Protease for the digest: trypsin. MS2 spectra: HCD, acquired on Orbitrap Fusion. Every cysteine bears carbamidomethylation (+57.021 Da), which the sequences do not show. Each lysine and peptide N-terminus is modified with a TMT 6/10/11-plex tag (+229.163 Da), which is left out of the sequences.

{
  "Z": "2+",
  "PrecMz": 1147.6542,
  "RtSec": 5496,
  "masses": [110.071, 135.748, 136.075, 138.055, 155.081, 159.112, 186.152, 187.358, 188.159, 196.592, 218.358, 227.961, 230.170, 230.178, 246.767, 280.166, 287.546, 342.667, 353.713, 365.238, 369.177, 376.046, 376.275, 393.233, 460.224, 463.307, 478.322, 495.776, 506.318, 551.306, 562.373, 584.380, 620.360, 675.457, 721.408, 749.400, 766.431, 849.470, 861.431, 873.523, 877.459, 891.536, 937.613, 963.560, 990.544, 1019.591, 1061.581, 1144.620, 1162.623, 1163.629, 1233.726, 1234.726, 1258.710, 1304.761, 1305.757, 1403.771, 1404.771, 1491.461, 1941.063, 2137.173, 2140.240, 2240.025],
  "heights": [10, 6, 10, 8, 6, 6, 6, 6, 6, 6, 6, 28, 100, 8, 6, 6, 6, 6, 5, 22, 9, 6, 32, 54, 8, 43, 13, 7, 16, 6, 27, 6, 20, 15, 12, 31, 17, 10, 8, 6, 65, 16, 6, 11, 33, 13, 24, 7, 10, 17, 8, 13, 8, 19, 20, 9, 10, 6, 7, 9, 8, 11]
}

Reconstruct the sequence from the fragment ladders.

The uncharged mass of the precursor at m/z 1147.6542 (2+) is 2293.294 Da.

Here is the y series, read from the C-terminus and starting from water plus a proton (19.018):
y1 376.275: +357.257 = K(+229.16)
y2 463.307: +87.032 = S
y3 562.373: +99.066 = V
y4 675.457: +113.084 = L/I
y6 891.536: +216.079 = maybe D + T, or E + S; order not shown
y7 1019.591: +128.055 = Q
y9 1233.726: +214.135 = maybe L/I + T; order not shown
y10 1304.761: +71.035 = A
Subtract the last y ion from the whole peptide (MH+): 989.54 = a gap (residues unknown)

For the b series, read from the N-terminus and start from a proton (1.007):
b1 393.233: +392.226 = Y with the terminal +229.16
b2 506.318: +113.085 = L/I
b3 620.360: +114.042 = N
b4 749.400: +129.040 = E
b5 877.459: +128.059 = Q
b6 990.544: +113.085 = L/I
b7 1061.581: +71.037 = A
b8 1162.623: +101.042 = T
b10 1403.771: +241.148 = maybe L/I + Q; order not shown

From b 1162.623, y 1019.591 and the neutral mass: 113.09 = L/I

Reading, N- to C-terminus: YLNEQLATLQ<gap 216.079>LVSK (unresolved stretches are given as masses). L is written for L/I.

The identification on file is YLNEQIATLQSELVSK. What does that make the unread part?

The gap of 216.079 is SE, calculated 216.075.
Its calculated mass is 2293.294 Da, and the precursor gives 2293.294.

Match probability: 0.99
Explained peaks:
mz,ion
136.075,imm. Y
230.170,tag ion
365.238,a1
376.275,y1
393.233,b1
463.307,y2
478.322,a2
506.318,b2
562.373,y3
620.360,b3
675.457,y4
721.408,a4
749.400,b4
849.470,a5
873.523,y6-H2O
877.459,b5
891.536,y6
990.544,b6
1019.591,y7
1061.581,b7
1144.620,b8-H2O
1162.623,b8
1233.726,y9
1304.761,y10
1305.757,y10 iso1
1403.771,b10
1404.771,b10 iso1